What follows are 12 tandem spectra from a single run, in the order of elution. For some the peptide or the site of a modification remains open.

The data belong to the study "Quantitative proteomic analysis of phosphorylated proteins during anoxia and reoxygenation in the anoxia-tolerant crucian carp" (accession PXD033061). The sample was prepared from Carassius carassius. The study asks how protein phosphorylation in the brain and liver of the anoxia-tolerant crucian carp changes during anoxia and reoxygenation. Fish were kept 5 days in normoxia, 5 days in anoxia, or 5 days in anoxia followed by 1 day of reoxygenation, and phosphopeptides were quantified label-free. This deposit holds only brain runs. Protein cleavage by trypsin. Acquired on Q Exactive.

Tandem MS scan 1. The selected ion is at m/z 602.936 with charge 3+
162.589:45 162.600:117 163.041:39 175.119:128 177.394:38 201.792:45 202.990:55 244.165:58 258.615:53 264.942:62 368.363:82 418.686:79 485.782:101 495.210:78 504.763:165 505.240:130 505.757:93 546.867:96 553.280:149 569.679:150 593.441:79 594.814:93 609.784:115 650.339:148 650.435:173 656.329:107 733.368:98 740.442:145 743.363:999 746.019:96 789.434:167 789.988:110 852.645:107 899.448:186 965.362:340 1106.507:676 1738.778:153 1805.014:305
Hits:
* ADRS[Phospho]PETAGVSC[Carbamidomethyl]AHIR 0.80
* ADRSPET[Phospho]AGVSC[Carbamidomethyl]AHIR 0.10
These differ only in where the modification sits.
Ions assigned, assuming the first: 175.119 y1, 656.329 y5, 743.363 y6, 899.448 y8, 965.362 b9

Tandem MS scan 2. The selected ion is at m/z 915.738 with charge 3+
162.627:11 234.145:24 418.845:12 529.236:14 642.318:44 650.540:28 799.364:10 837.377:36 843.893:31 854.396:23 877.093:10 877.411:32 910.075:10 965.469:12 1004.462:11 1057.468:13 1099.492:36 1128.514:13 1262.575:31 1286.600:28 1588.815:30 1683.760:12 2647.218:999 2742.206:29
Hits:
* AGREDIPDTSGYVSAYKGQGS[Phospho]YESK 0.85
* AGREDIPDTSGYVSAYKGQGSYES[Phospho]K 0.05
These differ only in where the modification sits.
Ions assigned, assuming the first: 234.145 y2, 529.236 b5, 642.318 b6, 854.396 b8, 1099.492 b11, 1262.575 b12, 965.469 y9-H3PO4, 1128.514 y10-H3PO4, 1286.600 y12-H3PO4, 837.377 b8-NH3, 910.075 parent-NH3^3

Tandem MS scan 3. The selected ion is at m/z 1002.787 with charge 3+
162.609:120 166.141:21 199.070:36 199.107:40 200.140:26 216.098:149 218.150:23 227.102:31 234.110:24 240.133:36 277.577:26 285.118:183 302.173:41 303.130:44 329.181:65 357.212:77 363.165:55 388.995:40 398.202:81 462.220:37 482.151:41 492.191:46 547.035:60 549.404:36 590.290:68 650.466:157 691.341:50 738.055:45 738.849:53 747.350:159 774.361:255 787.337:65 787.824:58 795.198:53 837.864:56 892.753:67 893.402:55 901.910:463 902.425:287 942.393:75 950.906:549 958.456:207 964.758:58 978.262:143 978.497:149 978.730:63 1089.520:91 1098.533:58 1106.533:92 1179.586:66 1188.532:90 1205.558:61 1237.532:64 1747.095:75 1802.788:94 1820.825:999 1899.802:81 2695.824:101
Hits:
* SQSLTNTFNIPETPAAQHQS[Phospho]PSQDEAK 0.60
* SQSLTNTFNIPET[Phospho]PAAQHQSPSQDEAK 0.30
These differ only in where the modification sits.
Ions assigned, assuming the first: 218.150 y2, 462.220 y4, 774.361 y7, 787.337 y14^2, 837.864 y15^2, 950.906 y17^2, 1188.532 y21^2, 216.098 b2, 303.130 b3, 200.140 y2-H2O, 329.181 y3-H2O, 942.393 y17-NH3^2, 958.456 y18-H3PO4^2, 199.070 b2-NH3, 285.118 b3-H2O, 398.202 b4-H2O, 1089.520 b10-NH3, 199.107 internal TP, 227.102 internal PE, 240.133 internal PAA, 302.173 internal SLT, 363.165 internal NTF

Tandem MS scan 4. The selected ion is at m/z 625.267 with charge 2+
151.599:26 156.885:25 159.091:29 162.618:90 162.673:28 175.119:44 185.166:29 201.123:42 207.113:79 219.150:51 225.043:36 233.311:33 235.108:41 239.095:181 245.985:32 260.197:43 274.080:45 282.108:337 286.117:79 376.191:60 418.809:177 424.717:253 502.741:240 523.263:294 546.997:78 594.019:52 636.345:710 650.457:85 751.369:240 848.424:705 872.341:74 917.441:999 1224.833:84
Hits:
* FSS[Phospho]PDLFNSR 0.99
Ions assigned: 175.119 y1, 376.191 y3, 523.263 y4, 636.345 y5, 751.369 y6, 848.424 y7, 424.717 y7^2, 235.108 b2, 917.441 y8-H3PO4, 502.741 y9-H3PO4^2, 207.113 a2

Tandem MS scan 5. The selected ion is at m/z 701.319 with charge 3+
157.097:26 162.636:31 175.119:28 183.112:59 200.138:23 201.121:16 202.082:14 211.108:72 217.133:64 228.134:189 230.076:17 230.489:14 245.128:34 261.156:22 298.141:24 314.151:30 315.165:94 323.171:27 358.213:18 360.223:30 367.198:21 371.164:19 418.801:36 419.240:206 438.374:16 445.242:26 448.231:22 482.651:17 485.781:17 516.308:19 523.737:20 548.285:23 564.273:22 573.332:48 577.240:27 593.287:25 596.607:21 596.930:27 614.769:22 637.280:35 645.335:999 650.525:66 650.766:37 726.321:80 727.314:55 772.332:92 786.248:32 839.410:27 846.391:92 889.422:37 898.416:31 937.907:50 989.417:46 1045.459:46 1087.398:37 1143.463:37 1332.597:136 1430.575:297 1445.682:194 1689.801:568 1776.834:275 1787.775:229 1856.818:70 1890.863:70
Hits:
* LNSPFLSKQS[Phospho]C[Carbamidomethyl]DPEPFR 0.99
Ions assigned: 175.119 y1, 419.240 y3, 548.285 y4, 645.335 y5, 323.171 y5^2, 1087.398 y8, 1430.575 y11, 772.332 y12^2, 1787.775 y14, 937.907 y15^2, 228.134 b2, 315.165 b3, 989.417 y8-H3PO4, 1332.597 y11-H3PO4, 1445.682 y12-H3PO4, 1689.801 y14-H3PO4, 1776.834 y15-H3PO4, 1890.863 y16-H3PO4, 211.108 b2-NH3, 298.141 b3-NH3, 200.138 a2, 183.112 internal LS-H2O, 201.121 internal LS, 202.082 internal NS, 217.133 internal PF-CO, 245.128 internal PF, 358.213 internal PFL, 445.242 internal SPFL

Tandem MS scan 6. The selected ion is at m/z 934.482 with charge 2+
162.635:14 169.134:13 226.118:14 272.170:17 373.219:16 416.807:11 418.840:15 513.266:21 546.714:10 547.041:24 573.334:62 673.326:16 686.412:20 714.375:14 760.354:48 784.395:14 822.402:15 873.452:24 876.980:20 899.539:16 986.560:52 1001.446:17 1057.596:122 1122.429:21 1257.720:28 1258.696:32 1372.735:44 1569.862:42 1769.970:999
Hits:
* SIS[Phospho]KDSLASNVISITPR 0.50
* S[Phospho]ISKDSLASNVISITPR 0.50
These differ only in where the modification sits.
Ions assigned, assuming the first: 272.170 y2, 373.219 y3, 573.334 y5, 686.412 y6, 899.539 y8, 986.560 y9, 1057.596 y10, 1257.720 y12, 1372.735 y13, 1569.862 y15-H3PO4, 513.266 b5-H3PO4

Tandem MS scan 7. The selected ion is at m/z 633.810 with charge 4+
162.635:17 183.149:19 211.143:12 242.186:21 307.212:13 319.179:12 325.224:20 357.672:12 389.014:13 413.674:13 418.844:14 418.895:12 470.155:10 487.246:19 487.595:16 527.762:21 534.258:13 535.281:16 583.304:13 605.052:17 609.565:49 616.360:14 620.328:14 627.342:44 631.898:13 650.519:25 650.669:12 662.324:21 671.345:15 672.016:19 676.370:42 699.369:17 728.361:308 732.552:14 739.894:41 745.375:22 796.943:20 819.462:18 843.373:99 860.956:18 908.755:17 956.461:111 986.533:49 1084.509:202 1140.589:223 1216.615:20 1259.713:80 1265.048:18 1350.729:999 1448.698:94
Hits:
* KLT[Phospho]PGHELQPLALIDARPC[Carbamidomethyl]S[Phospho]R 0.99
Ions assigned: 413.674 y6^2, 1448.698 y12, 242.186 b2, 357.672 b6^2, 843.373 b7, 956.461 b8, 1084.509 b9, 739.894 b13^2, 728.361 y6-H3PO4, 535.281 y9-H3PO4^2, 1140.589 y10-H3PO4, 627.342 y11-H3PO4^2, 1350.729 y12-H3PO4, 860.956 y15-H3PO4^2, 325.224 b3-H3PO4, 616.360 b6-H3PO4, 986.533 b9-H3PO4, 534.258 b9-NH3^2, 183.149 internal PL-CO, 211.143 internal PL, 662.324 internal PGHELQ

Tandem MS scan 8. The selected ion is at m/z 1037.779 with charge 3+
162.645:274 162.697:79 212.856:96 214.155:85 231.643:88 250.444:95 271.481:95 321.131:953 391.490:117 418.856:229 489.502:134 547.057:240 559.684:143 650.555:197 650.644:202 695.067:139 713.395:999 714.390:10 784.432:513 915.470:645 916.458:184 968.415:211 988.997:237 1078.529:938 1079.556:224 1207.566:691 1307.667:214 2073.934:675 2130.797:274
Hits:
* ESVDHENKAYS[Phospho]FC[Carbamidomethyl]GTVEYMAPEVVNR 0.25
* ES[Phospho]VDHENKAYSFC[Carbamidomethyl]GTVEYMAPEVVNR 0.25
* ESVDHENKAYSFC[Carbamidomethyl]GT[Phospho]VEYMAPEVVNR 0.10
These differ only in where the modification sits.
Ions assigned, assuming the first: 713.395 y6, 784.432 y7, 915.470 y8, 1078.529 y9, 1207.566 y10, 968.415 b17-H3PO4^2

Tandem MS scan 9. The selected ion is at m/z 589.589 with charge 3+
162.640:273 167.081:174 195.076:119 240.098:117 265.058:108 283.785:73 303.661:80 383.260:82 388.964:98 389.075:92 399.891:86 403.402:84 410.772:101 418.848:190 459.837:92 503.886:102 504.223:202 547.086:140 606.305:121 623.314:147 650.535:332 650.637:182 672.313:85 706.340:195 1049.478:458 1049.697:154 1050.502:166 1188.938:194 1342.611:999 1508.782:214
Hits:
* EQPS[Phospho]PVQDAEHFFR 0.90
Ions assigned: 606.305 y4, 303.661 y4^2, 1049.478 y8, 623.314 y10^2, 503.886 y12^3, 706.340 y12-H3PO4^2, 240.098 b2-H2O

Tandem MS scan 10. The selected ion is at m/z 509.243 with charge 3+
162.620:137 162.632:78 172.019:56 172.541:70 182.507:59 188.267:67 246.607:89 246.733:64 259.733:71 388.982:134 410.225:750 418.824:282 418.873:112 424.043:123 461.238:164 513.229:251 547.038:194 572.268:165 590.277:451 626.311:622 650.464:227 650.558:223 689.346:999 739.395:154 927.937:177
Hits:
* S[Phospho]ASLGDLLVENAEK 0.60
* SAS[Phospho]LGDLLVENAEK 0.30
These differ only in where the modification sits.
Ions assigned, assuming the first: 461.238 y4, 590.277 y5, 689.346 y6, 572.268 y5-H2O, 513.229 b6-H3PO4, 626.311 b7-H3PO4, 739.395 b8-H3PO4

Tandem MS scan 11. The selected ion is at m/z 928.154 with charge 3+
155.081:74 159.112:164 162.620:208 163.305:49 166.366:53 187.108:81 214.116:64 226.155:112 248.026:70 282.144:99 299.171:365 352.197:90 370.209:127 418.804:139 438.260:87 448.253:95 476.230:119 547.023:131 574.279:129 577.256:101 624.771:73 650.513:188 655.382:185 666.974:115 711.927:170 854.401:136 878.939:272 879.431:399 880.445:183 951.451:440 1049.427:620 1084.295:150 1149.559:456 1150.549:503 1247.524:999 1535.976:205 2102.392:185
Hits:
* QGIAPLPKPPPGVGLLPTPGPGS[Phospho]PTDGGK 0.90
Ions assigned: 574.279 y6, 1049.427 y11, 1247.524 y13, 299.171 b3, 370.209 b4, 655.382 b14^2, 711.927 b15^2, 187.108 y2-NH3, 854.401 y10-H3PO4, 951.451 y11-H3PO4, 476.230 y11-H3PO4^2, 1149.559 y13-H3PO4, 282.144 b3-NH3, 352.197 b4-H2O, 155.081 internal PG, 214.116 internal GVG, 226.155 internal PK, 448.253 internal PPPGV

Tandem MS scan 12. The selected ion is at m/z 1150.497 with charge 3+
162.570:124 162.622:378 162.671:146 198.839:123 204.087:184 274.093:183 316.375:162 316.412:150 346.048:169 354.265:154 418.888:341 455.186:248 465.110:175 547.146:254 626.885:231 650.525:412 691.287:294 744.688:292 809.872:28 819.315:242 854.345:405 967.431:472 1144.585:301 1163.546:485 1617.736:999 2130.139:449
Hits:
* EVLSC[Carbamidomethyl]FSDS[Phospho]PPSTPTFPEGGNPVLYGEEDNK 0.20
* EVLS[Phospho]C[Carbamidomethyl]FSDSPPSTPTFPEGGNPVLYGEEDNK 0.15
* EVLSC[Carbamidomethyl]FSDSPPST[Phospho]PTFPEGGNPVLYGEEDNK 0.10
* EVLSC[Carbamidomethyl]FS[Phospho]DSPPSTPTFPEGGNPVLYGEEDNK 0.05
These differ only in where the modification sits.
Ions assigned, assuming the first: 691.287 y6, 854.345 y7, 967.431 y8, 1163.546 y10, 1617.736 y15, 455.186 internal PEGGN